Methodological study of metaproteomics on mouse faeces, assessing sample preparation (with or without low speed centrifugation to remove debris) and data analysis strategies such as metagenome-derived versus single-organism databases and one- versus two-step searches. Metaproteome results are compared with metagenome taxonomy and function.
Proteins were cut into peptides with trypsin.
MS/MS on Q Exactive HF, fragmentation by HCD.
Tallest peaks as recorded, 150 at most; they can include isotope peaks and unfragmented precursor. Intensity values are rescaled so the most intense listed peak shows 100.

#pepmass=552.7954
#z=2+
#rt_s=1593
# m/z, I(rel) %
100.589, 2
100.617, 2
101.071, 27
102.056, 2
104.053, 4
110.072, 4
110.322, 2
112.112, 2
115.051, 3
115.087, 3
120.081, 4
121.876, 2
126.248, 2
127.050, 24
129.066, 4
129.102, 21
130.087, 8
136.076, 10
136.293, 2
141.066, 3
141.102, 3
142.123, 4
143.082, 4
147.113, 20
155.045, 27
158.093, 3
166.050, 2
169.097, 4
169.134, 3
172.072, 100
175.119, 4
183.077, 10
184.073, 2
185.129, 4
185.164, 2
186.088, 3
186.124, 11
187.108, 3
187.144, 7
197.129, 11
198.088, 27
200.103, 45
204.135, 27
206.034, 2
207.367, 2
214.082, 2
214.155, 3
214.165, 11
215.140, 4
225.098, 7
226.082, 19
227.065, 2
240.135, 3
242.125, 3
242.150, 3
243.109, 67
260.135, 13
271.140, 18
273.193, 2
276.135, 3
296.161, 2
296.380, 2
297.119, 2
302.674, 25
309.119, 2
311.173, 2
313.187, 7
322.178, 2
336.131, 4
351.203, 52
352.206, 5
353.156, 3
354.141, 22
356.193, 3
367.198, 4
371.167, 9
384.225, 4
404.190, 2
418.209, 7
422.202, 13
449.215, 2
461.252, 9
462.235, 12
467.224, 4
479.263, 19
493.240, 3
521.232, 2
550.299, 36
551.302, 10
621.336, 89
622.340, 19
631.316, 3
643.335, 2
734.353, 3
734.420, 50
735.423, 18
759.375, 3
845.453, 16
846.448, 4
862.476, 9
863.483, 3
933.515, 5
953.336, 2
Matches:
1. GNAQIAAQFGK, 99%
Modified residues: none | Molecular formula: C48H77N15O15 | Theoretical neutral mass: 1103.5724 Da | Precursor error: +3.5 ppm | Bonds covered: 9 of 10 | Order not fixed by the main ion series: G1-N2
Assigned peaks: 172.072 b2, 621.336 y6, 243.109 b3, 351.203 y3, 734.420 y7, 200.103 AQ internal, 550.299 y5, 155.045 b2-NH3, 204.135 y2, 101.071 immonium Q, 354.141 b4-NH3, 129.102 y1-H2O, 147.113 y1, 226.082 b3-NH3, 622.340 y6 13C, 479.263 y4, 735.423 y7 13C, 271.140 AAQ internal, 845.453 y8-NH3, 462.235 y4-NH3, 186.124 y2-H2O, 551.302 y5 13C, 862.476 y8, 371.167 b4, 461.252 y4-H2O, 130.087 y1-NH3, 418.209 AAQF internal, 225.098 b3-H2O, 313.187 AQI internal, 352.206 y3 13C, 933.515 y9, 120.081 immonium F, 185.129 IA internal, 143.082 AA internal, 384.225 AQIA internal, 467.224 b5-NH3, 214.155 QI-CO internal, 186.088 NA internal, 242.150 QI internal, 115.087 AA-CO internal, 353.156 b4-H2O, 863.483 y8 13C, 158.093 NA-CO internal, 276.135 QF internal, 187.108 y2-NH3, 311.173 y6²⁺